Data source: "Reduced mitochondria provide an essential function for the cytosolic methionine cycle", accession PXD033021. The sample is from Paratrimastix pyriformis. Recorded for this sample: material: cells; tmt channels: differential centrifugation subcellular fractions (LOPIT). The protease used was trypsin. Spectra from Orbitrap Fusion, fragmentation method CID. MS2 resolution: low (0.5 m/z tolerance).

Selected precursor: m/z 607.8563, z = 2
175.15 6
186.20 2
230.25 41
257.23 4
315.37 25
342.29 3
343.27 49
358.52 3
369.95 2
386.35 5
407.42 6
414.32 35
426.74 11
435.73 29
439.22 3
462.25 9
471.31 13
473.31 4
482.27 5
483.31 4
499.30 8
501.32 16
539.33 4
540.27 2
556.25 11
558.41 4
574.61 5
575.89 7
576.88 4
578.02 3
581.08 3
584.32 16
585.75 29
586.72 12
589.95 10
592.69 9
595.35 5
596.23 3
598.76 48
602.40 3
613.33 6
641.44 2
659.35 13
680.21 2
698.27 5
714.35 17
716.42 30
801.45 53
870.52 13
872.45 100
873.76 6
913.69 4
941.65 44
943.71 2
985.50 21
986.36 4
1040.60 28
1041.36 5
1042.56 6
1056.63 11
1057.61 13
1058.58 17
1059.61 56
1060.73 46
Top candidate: [TMT6plex]-LASTGGPGAVR
Posterior probability: 99%
Molecular formula: C49[13C]4H92N15[15N]O16
Theoretical neutral mass: 1213.6982 Da
Matched intensity: 57%
Bonds covered: 9 of 10
From protein: Stalled ribosome sensor GCN1-like HEAT repeats region domain-containing protein (PAPYR_2126, A0ABQ8UUW6)
Taxon: Paratrimastix pyriformis
Neutral mass: 1213.698 Da
Cleavage: one end was not made by the enzyme
Peak assignments: {"y1": 175.15, "y2-NH3": 257.23, "a1": 315.37, "b1": 343.27, "a2": 386.35, "b2": 414.32, "a3": 473.31, "y5-NH3": 482.27, "y5": 499.30, "b3": 501.32, "y6-NH3": 539.33, "y6": 556.25, "b4-H2O": 584.32, "y7-H2O": 595.35, "p-H2O++": 598.76, "b4": 602.40, "y7": 613.33, "b5-H2O": 641.44, "b5": 659.35, "y8": 714.35, "b6": 716.42, "y9": 801.45, "b8": 870.52, "y10": 872.45, "b9": 941.65, "b10": 1040.60}